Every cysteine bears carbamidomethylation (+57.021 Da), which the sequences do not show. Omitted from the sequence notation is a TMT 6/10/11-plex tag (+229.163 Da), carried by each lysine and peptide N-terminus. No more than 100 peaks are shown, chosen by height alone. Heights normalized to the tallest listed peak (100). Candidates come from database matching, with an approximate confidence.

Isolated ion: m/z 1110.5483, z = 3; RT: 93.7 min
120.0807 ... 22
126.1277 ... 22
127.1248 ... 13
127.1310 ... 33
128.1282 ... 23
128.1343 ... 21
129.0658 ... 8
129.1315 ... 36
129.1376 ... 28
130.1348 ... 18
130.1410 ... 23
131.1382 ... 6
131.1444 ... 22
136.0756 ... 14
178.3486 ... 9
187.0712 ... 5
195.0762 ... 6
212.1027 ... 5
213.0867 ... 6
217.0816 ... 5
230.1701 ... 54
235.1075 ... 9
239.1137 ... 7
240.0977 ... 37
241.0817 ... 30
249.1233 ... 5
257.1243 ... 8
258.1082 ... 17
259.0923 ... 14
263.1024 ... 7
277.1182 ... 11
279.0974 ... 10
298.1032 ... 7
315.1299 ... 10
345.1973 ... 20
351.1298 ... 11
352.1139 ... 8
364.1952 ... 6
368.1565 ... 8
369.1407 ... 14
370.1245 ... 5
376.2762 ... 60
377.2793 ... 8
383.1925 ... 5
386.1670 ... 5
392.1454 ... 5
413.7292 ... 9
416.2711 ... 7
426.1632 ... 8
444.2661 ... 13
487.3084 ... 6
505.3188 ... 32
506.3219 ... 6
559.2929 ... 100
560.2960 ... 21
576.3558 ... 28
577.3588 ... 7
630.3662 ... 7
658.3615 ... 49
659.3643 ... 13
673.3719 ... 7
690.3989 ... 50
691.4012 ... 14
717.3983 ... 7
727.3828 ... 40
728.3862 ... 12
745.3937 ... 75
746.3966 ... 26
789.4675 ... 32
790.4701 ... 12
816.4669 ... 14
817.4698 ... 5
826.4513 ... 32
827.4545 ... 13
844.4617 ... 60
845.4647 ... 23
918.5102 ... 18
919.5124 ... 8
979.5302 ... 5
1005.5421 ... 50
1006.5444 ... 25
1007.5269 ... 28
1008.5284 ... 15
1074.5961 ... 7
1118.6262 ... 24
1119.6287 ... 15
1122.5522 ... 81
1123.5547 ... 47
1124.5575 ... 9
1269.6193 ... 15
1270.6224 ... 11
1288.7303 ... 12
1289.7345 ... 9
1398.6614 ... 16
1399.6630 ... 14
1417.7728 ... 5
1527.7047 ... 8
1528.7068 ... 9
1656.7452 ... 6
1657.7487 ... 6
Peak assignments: 120.0807 imm F, 126.1277 tag reporter, 127.1248 tag reporter, 127.1310 tag reporter, 128.1282 tag reporter, 128.1343 tag reporter, 129.1315 tag reporter, 129.1376 tag reporter, 130.1348 tag reporter, 130.1410 tag reporter, 131.1382 tag reporter, 131.1444 tag reporter, 136.0756 imm Y, 187.0712 int(EG), 217.0816 int(SE), 230.1701 intact tag, 235.1075 int(DF-CO), 240.0977 int(EQ-H2O), 241.0817 int(EE-H2O), 249.1233 int(FE-CO), 257.1243 int(QQ), 258.1082 int(EQ), 259.0923 int(EE), 263.1024 int(DF), 277.1182 int(FE), 279.0974 int(YD), 315.1299 int(QEG), 345.1973 b1, 368.1565 int(EQQ-H2O), 376.2762 y1, 377.2793 y1 iso1, 386.1670 int(EQQ), 392.1454 int(DFE), 416.2711 a2, 426.1632 int(YDF), 444.2661 b2, 487.3084 y2-H2O, 505.3188 y2, 506.3219 y2 iso1, 559.2929 b3, 560.2960 b3 iso1, 576.3558 y3, 577.3588 y3 iso1, 630.3662 a4, 658.3615 b4, 659.3643 b4 iso1, 673.3719 y4-NH3, 690.3989 y4, 691.4012 y4 iso1, 717.3983 a5, 727.3828 b5-H2O, 728.3862 b5-H2O iso1, 745.3937 b5, 746.3966 b5 iso1, 789.4675 y5, 790.4701 y5 iso1, 816.4669 a6, 817.4698 a6 iso1, 826.4513 b6-H2O, 827.4545 b6-H2O iso1, 844.4617 b6, 845.4647 b6 iso1, 918.5102 y6, 919.5124 y6 iso1, 979.5302 a7, 1005.5421 y7, 1006.5444 y7 iso1, 1007.5269 b7, 1008.5284 b7 iso1, 1118.6262 y8, 1119.6287 y8 iso1, 1122.5522 b8, 1123.5547 b8 iso1, 1124.5575 b8 iso2, 1269.6193 b9, 1270.6224 b9 iso1, 1288.7303 y10, 1289.7345 y10 iso1, 1398.6614 b10, 1399.6630 b10 iso1, 1417.7728 y11, 1527.7047 b11, 1528.7068 b11 iso1, 1656.7452 b12, 1657.7487 b12 iso1
Top hit: DVDVSVYDFEEEQQEGLLSEVNAEK (confidence 99%)
Elemental formula: C139[13C]8H227N31[15N]2O54
Monoisotopic mass: 3328.6240 Da
Error: -0.3 ppm
Share of listed intensity explained: 94%
Cleavages seen: 22 of 24
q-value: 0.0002

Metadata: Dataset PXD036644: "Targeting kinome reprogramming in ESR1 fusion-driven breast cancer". Species listed for the study: Homo sapiens and Mus musculus. Sample conditions: material: patient-derived xenograft tumor; clinical group: ER-positive breast cancer; fraction: 05. Proteins were subjected to digestion with trypsin. Run on LTQ Orbitrap, fragmented with HCD.